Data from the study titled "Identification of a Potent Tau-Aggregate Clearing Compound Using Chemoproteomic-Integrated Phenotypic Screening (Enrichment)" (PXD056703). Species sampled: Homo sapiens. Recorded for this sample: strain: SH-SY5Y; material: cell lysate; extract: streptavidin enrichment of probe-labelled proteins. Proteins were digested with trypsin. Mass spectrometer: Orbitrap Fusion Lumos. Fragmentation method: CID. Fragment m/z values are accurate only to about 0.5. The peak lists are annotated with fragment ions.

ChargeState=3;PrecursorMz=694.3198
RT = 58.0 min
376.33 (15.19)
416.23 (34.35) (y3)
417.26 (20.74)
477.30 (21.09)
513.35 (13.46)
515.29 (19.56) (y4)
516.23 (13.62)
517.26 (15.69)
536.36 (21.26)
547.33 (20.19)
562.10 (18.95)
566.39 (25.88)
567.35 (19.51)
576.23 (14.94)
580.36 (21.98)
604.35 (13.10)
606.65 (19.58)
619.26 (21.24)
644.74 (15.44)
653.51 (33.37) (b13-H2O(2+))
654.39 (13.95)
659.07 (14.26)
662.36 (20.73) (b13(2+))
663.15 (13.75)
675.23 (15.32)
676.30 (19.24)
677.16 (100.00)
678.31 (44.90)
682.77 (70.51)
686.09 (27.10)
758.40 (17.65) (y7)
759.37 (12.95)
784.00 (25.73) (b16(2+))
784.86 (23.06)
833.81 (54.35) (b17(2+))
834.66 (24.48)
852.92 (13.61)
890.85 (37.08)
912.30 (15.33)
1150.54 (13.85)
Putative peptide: SSGM(ox)PTDQESLSSGDAVLQR - 60%
Precursor neutral mass: 2079.938 Da